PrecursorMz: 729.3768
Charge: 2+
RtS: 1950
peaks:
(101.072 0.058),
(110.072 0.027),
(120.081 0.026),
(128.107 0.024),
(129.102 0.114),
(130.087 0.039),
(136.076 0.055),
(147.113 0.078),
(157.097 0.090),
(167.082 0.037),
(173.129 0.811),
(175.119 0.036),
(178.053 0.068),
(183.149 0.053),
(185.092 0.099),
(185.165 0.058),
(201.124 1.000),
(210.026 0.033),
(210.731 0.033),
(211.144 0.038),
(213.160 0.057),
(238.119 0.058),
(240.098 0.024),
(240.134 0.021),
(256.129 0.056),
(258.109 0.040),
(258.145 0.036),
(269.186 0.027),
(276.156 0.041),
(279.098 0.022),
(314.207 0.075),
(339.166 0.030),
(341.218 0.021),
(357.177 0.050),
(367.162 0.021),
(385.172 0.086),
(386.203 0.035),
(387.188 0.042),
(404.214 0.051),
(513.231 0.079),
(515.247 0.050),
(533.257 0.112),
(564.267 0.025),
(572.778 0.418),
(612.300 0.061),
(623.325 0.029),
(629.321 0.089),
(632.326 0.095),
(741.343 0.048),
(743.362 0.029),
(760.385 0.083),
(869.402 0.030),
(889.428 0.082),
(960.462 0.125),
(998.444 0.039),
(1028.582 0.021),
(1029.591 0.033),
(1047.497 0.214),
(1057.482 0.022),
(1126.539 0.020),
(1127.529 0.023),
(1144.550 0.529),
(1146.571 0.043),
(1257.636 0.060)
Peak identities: 147.11 -> y1, 276.16 -> y2, 404.21 -> y3, 533.26 -> y4, 632.33 -> y5, 760.39 -> y6, 889.43 -> y7, 960.46 -> y8, 1047.50 -> y9, 1144.55 -> y10, 572.78 -> y10^2, 1257.64 -> y11, 629.32 -> y11^2, 201.12 -> b2, 314.21 -> b3, 129.10 -> y1-18, 130.09 -> y1-17, 258.15 -> y2-18, 386.20 -> y3-18, 387.19 -> y3-17, 515.25 -> y4-18, 743.36 -> y6-17, 1126.54 -> y10-18, 1127.53 -> y10-17, 564.27 -> y10-17^2, 173.13 -> a2, 157.10 -> int(PS-28), 167.08 -> int(PS-18), 183.15 -> int(LP-28), 185.09 -> int(PS), 185.17 -> int(VL-28), 211.14 -> int(LP), 213.16 -> int(VL), 238.12 -> int(PSA-18), 240.10 -> int(EQ-18), 256.13 -> int(PSA), 258.11 -> int(EQ), 339.17 -> int(EQV-18), 357.18 -> int(EQV), 385.17 -> int(PSAE), 513.23 -> int(PSAEQ), 612.30 -> int(PSAEQV), 101.07 -> Q immonium
Candidate peptides: {"TVLPSAEQVEQEK": "99%"}
Molecular formula: C62H104N16O24
Precursor error: -1.3 ppm
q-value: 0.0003
From protein: Thymosin beta (BOX15_Mlig016979g1, A0A267DFY6)
Measured neutral mass: 1456.739 Da

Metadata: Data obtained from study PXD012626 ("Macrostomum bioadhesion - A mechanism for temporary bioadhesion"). The sample under study is from Macrostomum lignano. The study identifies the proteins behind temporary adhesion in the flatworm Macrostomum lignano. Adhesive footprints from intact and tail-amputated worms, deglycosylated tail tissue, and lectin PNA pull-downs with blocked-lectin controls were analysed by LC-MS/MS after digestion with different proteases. Recorded for this sample: strain: DV1; material: tail tissue; extract: deglycosylated. The protease used was trypsin. Recorded with HCD fragmentation (instrument: Q Exactive).